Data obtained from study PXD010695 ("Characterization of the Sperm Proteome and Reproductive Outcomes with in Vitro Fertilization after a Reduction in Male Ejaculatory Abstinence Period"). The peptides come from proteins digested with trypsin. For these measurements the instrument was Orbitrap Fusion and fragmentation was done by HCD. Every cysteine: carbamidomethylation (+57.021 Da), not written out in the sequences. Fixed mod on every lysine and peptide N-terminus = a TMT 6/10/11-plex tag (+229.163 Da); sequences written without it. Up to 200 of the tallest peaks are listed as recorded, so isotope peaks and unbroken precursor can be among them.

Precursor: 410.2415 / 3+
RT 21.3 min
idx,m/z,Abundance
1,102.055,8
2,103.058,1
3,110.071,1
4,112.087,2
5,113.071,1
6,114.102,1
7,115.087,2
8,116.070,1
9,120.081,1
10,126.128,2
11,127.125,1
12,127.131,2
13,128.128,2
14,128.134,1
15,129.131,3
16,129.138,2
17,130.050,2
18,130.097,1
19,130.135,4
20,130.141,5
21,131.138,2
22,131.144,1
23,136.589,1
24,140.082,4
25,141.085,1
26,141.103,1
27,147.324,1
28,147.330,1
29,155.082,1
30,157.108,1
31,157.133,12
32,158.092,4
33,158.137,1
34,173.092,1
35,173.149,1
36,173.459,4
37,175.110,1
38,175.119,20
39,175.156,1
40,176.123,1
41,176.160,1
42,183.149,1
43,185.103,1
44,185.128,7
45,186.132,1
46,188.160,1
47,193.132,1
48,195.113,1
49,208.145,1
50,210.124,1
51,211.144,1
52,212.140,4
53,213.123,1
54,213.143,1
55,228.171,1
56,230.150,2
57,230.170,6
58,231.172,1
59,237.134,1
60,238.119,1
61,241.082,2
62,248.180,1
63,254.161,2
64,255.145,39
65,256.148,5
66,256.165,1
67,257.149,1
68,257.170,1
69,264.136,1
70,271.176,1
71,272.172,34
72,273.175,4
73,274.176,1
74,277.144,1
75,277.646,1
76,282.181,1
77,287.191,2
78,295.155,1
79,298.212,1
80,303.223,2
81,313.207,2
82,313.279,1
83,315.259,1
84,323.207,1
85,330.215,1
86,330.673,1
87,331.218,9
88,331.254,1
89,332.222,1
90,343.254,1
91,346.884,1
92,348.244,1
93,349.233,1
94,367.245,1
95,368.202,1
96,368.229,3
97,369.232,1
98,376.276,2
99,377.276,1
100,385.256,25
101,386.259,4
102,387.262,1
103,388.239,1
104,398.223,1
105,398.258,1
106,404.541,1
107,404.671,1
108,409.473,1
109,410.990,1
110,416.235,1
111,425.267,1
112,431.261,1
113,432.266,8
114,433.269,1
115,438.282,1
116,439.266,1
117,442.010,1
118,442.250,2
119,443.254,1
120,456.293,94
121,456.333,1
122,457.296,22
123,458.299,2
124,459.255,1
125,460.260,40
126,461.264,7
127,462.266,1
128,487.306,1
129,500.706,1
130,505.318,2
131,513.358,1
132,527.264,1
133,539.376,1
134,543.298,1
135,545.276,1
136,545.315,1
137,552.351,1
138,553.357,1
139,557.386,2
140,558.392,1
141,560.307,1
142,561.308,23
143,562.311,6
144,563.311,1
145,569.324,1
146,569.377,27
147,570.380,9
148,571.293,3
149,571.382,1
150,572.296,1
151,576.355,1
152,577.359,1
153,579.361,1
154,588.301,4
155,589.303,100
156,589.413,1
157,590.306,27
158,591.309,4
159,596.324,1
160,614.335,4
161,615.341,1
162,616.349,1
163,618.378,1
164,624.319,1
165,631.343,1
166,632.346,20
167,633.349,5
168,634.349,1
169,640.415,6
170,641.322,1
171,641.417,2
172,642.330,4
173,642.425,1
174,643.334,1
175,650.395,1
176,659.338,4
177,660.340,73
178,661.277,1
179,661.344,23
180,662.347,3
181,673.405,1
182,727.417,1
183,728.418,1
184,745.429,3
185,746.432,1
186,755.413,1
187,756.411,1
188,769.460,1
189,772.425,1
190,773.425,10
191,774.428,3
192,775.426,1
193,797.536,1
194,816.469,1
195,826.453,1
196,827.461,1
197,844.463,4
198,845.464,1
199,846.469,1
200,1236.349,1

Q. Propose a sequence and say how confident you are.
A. TEEALALPR
Conf.: 0.99

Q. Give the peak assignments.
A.
* 102.055 = imm E
* 103.058 = imm E M+1
* 112.087 = imm R-NH3
* 126.128 = reporter ion
* 127.125 = reporter ion
* 127.131 = reporter ion
* 128.128 = reporter ion
* 128.134 = reporter ion
* 129.131 = reporter ion
* 129.138 = reporter ion
* 130.135 = reporter ion
* 130.141 = reporter ion
* 131.138 = reporter ion
* 131.144 = reporter ion
* 136.589 = y2 2+
* 157.108 = y1-H2O
* 157.133 = int. AL-CO
* 158.092 = y1-NH3
* 158.137 = int. AL-CO M+1
* 175.119 = y1
* 176.123 = y1 M+1
* 183.149 = int. LP-CO
* 185.128 = int. AL
* 186.132 = int. AL M+1
* 193.132 = y3 2+
* 211.144 = int. LP
* 230.170 = whole tag
* 231.172 = whole tag M+1
* 254.161 = y2-H2O
* 255.145 = y2-NH3
* 256.148 = y2-NH3 M+1
* 256.165 = int. ALA
* 257.149 = y2-NH3 M+2
* 257.170 = int. ALA M+1
* 272.172 = y2
* 273.175 = y2 M+1
* 274.176 = y2 M+2
* 282.181 = int. ALP
* 298.212 = int. LAL
* 303.223 = a1
* 331.218 = b1
* 332.222 = b1 M+1
* 367.245 = y3-H2O
* 368.229 = y3-NH3
* 369.232 = y3-NH3 M+1
* 385.256 = y3
* 386.259 = y3 M+1
* 387.262 = y3 M+2
* 432.266 = a2
* 433.269 = a2 M+1
* 438.282 = y4-H2O
* 439.266 = y4-NH3
* 442.250 = b2-H2O
* 443.254 = b2-H2O M+1
* 456.293 = y4
* 457.296 = y4 M+1
* 458.299 = y4 M+2
* 460.260 = b2
* 461.264 = b2 M+1
* 462.266 = b2 M+2
* 552.351 = y5-NH3
* 561.308 = a3
* 562.311 = a3 M+1
* 563.311 = a3 M+2
* 569.377 = y5
* 570.380 = y5 M+1
* 571.293 = b3-H2O
* 571.382 = y5 M+2
* 572.296 = b3-H2O M+1
* 589.303 = b3
* 590.306 = b3 M+1
* 591.309 = b3 M+2
* 632.346 = a4
* 633.349 = a4 M+1
* 634.349 = a4 M+2
* 640.415 = y6
* 641.417 = y6 M+1
* 642.330 = b4-H2O
* 642.425 = y6 M+2
* 643.334 = b4-H2O M+1
* 660.340 = b4
* 661.344 = b4 M+1
* 662.347 = b4 M+2
* 745.429 = a5
* 746.432 = a5 M+1
* 755.413 = b5-H2O
* 756.411 = b5-H2O M+1
* 769.460 = y7
* 773.425 = b5
* 774.428 = b5 M+1
* 775.426 = b5 M+2
* 816.469 = a6
* 826.453 = b6-H2O
* 827.461 = b6-H2O M+1
* 844.463 = b6
* 845.464 = b6 M+1
* 846.469 = b6 M+2

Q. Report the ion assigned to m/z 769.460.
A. m/z 769.460 is identified as y7, representing the last 7 residues (EALALPR), charge 1+.

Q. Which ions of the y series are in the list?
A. y1, y2, y3, y4, y5, y6 and y7.

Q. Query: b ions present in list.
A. b1, b2, b3, b4, b5 and b6.